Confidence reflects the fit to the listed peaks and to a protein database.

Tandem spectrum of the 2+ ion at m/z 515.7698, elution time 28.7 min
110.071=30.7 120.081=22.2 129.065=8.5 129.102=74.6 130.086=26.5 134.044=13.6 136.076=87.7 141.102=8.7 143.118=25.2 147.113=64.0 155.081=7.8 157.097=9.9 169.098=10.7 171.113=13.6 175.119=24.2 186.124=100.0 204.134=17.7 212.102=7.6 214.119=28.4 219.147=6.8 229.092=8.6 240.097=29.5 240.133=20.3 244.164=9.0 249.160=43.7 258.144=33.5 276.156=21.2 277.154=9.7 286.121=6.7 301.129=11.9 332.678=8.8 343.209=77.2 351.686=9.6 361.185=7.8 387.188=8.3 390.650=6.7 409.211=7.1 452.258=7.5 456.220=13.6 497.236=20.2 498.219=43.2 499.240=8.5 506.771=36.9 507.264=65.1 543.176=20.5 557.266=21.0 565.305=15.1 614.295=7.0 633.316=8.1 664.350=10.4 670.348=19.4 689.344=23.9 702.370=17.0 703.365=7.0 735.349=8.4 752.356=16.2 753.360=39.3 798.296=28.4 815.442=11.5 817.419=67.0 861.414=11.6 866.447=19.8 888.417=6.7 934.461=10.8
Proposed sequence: NVFLTHDGK - firm, 99%
Modifications: none
Matched intensity: 34%
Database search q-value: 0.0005
Protein's organism: Rattus norvegicus
Measured neutral mass: 1029.525 Da
Peaks accounted for: 110.071 (imm. H); 120.081 (imm. F); 129.102 (y1-H2O); 130.086 (y1-NH3); 147.113 (y1); 186.124 (a2); 204.134 (y2); 214.119 (b2); 361.185 (b3); 409.211 (y7²⁺); 456.220 (y4); 557.266 (y5); 670.348 (y6); 817.419 (y7)

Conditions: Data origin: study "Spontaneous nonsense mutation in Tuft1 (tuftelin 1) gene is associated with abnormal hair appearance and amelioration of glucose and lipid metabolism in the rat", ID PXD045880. The sample was prepared from Rattus norvegicus. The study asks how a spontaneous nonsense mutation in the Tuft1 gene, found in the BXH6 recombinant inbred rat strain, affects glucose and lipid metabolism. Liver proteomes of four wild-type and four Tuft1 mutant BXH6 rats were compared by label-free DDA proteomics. The sample: strain: BXH6 recombinant inbred; material: liver; genotype: wild type. Digestion protease: trypsin. MS/MS on Orbitrap Exploris 480, fragmentation by HCD.